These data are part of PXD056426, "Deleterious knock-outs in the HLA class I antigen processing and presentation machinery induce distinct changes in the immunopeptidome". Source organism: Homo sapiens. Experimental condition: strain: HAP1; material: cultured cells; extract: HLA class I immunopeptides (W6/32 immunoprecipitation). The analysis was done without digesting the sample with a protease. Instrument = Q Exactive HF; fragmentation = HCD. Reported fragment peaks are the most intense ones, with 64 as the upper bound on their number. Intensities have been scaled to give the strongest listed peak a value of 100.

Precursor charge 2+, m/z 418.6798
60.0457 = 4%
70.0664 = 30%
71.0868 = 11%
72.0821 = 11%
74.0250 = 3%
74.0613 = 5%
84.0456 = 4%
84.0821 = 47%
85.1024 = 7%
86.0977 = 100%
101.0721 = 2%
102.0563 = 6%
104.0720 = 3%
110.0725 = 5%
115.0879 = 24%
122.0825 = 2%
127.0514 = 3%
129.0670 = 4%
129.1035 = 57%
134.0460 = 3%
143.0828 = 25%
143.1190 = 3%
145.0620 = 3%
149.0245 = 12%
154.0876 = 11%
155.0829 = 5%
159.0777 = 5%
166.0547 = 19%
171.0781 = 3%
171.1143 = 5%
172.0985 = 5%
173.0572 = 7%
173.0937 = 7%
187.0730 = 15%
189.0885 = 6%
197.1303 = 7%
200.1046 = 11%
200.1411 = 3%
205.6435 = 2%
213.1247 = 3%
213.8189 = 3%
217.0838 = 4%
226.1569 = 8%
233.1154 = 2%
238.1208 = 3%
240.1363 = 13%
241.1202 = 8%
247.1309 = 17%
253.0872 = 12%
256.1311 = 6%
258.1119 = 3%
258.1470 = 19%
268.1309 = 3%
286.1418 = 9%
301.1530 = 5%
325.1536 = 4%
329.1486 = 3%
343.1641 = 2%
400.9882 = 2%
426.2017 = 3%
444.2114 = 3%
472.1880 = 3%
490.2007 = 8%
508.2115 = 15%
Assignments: 60.0457 S immonium; 70.0664 P immonium; 74.0613 T immonium; 84.0456 E-18 immonium; 102.0563 E immonium; 115.0879 a2; 143.0828 b2; 166.0547 y1; 189.0885 y2-64; 200.1046 b3; 238.1208 int(PGT-18); 253.0872 y2; 256.1311 int(PGT); 258.1119 int(AGE); 301.1530 a4; 329.1486 b4; 343.1641 int(PGTS); 426.2017 b5; 444.2114 y5-64; 490.2007 y5-18; 508.2115 y5
Top hit: AAGEPGTSM[Oxidation], near certain
Theoretical neutral mass: 835.3382 Da
Precursor error: +8.2 ppm
Matched intensity: 30%
Bonds covered: 6 of 8
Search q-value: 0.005
Protein's organism: Homo sapiens
Precursor neutral mass: 835.345 Da